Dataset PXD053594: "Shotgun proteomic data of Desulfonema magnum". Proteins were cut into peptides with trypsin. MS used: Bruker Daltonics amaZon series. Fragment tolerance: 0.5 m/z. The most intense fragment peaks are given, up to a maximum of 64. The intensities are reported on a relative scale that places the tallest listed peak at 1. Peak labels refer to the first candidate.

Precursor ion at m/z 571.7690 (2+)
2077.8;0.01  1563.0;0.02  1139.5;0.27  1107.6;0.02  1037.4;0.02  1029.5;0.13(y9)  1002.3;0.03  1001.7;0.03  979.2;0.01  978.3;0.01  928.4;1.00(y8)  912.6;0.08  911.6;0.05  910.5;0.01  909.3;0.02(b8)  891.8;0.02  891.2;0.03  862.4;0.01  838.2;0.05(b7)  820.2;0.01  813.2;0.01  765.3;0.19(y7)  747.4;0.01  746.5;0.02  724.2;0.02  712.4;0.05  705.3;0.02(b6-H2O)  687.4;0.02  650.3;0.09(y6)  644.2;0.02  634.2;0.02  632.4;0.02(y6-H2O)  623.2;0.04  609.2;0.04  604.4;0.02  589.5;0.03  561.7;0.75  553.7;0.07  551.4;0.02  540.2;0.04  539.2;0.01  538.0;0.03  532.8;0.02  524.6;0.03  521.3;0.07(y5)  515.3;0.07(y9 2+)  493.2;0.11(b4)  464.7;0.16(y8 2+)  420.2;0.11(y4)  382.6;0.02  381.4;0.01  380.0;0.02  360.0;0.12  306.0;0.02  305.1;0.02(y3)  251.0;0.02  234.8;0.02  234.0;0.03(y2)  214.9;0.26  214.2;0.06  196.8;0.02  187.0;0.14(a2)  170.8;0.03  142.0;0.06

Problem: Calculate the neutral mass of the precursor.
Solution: Taking the proton mass 1.00728 off the m/z and then multiplying by 2 gives 1141.523 Da.

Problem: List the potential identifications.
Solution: ITYDETDASK, probability 0.99

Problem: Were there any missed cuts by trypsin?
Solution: Missed cleavages: none.

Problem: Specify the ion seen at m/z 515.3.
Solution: The peak at m/z 515.3 is the ion y9 2+, which here means the last 9 residues (TYDETDASK), charge 2+.

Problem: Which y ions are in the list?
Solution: y2, y3, y4, y5, y6, y7, y8 and y9.

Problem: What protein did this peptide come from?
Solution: Bacterial repeat domain-containing protein (dnm_093440, A0A975BXQ6), residues 143 to 152.